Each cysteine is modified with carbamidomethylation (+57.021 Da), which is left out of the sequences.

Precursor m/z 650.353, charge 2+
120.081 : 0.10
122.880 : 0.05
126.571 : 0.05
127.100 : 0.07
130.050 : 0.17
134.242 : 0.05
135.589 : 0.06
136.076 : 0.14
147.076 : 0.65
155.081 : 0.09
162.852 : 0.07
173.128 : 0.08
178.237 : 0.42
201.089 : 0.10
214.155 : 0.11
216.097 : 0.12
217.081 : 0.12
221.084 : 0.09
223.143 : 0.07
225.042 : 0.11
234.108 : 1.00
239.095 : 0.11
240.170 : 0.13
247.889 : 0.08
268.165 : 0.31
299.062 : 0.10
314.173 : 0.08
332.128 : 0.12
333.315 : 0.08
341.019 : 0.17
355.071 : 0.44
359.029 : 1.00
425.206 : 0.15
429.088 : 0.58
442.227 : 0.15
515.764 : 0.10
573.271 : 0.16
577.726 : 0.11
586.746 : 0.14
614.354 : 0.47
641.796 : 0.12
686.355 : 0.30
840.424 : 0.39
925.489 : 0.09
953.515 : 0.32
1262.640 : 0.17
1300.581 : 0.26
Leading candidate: QIAEMLPGILSQ (confident)
Modifications: none; Chemical formula: C57H98N14O18S; Monoisotopic mass: 1298.6904 Da; Matched intensity: 49%; Measured neutral mass: 1298.691 Da; Residues whose order the peaks leave open: Q1-E4, P7-G8
Peak annotations: 147.076 [y1]; 234.108 [y2]; 614.354 [y6]; 442.227 [b4]; 573.271 [b5]; 686.355 [b6]; 840.424 [b8]; 953.515 [b9]; 130.050 [y1-NH3]; 216.097 [y2-H2O]; 217.081 [y2-NH3]; 425.206 [b4-NH3]; 214.155 [a2]; 155.081 [internal PG]; 201.089 [internal AE]; 268.165 [internal LPG]; 314.173 [internal IAE]; 332.128 [internal AEM]

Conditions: The study covers Spodoptera frugiperda and Trichoplusia ni. Recorded for this sample: strain: High Five; material: cells; extract: tryptic peptides, high pH reversed-phase prefractionated; method: MaxQuant Andromeda peak list, HCD FTMS. Protein digestion was performed with trypsin. Fragment peaks have been charge-reduced to 1+ wherever their charge could be determined.